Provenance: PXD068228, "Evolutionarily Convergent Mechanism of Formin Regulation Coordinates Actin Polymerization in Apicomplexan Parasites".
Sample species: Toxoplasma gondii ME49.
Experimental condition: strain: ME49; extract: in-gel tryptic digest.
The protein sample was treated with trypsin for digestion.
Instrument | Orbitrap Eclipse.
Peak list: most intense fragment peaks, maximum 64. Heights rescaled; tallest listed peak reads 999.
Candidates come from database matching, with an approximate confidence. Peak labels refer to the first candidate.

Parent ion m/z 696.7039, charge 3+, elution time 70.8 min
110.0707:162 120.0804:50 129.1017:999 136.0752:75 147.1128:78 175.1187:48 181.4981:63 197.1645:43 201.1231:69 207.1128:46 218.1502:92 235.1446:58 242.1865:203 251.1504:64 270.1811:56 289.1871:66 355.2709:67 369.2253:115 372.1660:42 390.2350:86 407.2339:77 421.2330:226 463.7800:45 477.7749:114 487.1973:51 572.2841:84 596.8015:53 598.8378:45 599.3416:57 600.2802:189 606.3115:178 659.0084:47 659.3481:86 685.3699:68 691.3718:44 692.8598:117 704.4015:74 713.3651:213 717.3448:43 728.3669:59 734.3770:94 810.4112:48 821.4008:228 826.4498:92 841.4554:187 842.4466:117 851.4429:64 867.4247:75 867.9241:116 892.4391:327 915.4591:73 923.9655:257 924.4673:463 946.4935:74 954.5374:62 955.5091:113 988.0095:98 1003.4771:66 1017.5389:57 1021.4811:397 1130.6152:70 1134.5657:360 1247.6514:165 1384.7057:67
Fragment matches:
- y1, 147.1128
- y2, 218.1502
- y3, 289.1871
- y4, 390.2350
- y6, 606.3115
- y8, 821.4008
- y9, 892.4391
- y10, 1021.4811
- y11, 1134.5657
- y12, 1247.6514
- y13, 1384.7057
- y13++, 692.8598
- y16++, 867.4247
- y17++, 923.9655
- y18++, 988.0095
- y18+++, 659.0084
- b2, 242.1865
- b3, 355.2709
- b6, 704.4015
- b7, 841.4554
- b7++, 421.2330
- b8, 954.5374
- b8++, 477.7749
- b10++, 598.8378
- y1-H2O, 129.1017
- y2-NH3, 201.1231
- y7-NH3, 717.3448
- y10-H2O, 1003.4771
- y17-NH3++, 915.4591
- HL internal, 251.1504
- AYH internal, 372.1660
- DAYH internal, 487.1973
- imm. H, 110.0707
- imm. Y, 136.0752
- b10++ iso1, 599.3416
- y18+++ iso1, 659.3481
- y16++ iso1, 867.9241
- y17++ iso1, 924.4673
Candidate peptides: {"LKLDAYHLLEASQSETAAK": "confident, 99%"}
Mods: none
Molecular formula: C92H150N24O31
Monoisotopic mass: 2087.0899 Da
Precursor error: -0.0 ppm
Explained intensity: 75%
Backbone bonds with an ion: 14 of 18
Organism: Toxoplasma gondii
Measured neutral mass: 2087.090 Da
Order taken from the database: D4-Y6, S12-Q13, S14-E15